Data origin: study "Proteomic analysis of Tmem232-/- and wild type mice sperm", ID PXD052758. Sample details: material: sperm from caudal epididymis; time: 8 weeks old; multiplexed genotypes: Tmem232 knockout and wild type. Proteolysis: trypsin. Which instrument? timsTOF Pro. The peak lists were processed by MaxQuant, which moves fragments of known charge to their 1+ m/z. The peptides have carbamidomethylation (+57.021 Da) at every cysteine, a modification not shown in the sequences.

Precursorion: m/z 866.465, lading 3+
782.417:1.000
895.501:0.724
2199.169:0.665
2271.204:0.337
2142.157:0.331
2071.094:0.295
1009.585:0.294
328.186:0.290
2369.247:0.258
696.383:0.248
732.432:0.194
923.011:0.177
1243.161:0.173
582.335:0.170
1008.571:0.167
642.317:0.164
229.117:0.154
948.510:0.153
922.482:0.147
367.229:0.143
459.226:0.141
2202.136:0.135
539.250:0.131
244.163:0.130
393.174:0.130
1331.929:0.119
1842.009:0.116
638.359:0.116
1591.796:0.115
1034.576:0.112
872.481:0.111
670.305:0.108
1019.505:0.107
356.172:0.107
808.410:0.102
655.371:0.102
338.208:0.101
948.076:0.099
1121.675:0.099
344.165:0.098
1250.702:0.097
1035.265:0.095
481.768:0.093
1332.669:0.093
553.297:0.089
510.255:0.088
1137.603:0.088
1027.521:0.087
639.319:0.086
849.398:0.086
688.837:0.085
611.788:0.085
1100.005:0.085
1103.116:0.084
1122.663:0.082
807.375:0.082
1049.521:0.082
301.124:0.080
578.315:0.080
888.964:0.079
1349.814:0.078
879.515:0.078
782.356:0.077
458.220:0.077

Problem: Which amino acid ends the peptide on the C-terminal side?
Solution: Lysine (K).

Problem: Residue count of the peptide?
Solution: Its length is 25 residues.

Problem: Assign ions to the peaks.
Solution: 229.117 is b2, 244.163 is y2, 328.186 is b3, 638.359 is y6, 642.317 is b7, 732.432 is y14^2, 782.417 is y8, 895.501 is y9, 1008.571 is y10, 1121.675 is y11, 2071.094 is y19, 2142.157 is y20, 2199.169 is y21, 2369.247 is y23

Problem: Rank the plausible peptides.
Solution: LDVAGADLTDYLTQLLLSGGHSLPK
P(correct): 0.99